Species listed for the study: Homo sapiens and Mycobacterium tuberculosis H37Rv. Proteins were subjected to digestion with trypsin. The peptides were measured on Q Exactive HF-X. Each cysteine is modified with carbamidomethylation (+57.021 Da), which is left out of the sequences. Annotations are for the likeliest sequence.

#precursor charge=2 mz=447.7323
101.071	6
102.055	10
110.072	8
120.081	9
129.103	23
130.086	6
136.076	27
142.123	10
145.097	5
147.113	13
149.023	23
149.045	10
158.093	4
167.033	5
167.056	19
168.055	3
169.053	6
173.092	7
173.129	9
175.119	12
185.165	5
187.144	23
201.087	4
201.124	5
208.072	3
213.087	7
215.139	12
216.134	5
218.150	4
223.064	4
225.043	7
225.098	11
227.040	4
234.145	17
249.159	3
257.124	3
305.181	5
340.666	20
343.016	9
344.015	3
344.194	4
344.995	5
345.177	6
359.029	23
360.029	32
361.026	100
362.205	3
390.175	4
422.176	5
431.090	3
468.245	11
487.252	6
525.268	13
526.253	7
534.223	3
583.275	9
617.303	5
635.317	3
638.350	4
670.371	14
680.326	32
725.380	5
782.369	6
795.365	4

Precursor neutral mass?
Using (m/z − 1.00728) × 2, the mass is 893.450 Da.

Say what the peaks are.
147.113,y1+ +K
218.150,y2+ +A
305.181,y3+ +S
468.245,y4+ +Y
583.275,y5+ +D
680.326,y6+ +P
340.666,y6++
215.139,b2+ +IT
129.103,y1-H2O+
130.086,y1-NH3+
201.124,y2-NH3+
187.144,a2+
534.223,int(PDYSA)
136.076,imm Y

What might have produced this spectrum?
ITPDYSAK
Match confidence: 0.99

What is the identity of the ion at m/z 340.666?
The signal at m/z 340.666 is annotated y6++: the last 6 residues (PDYSAK), charge 2+.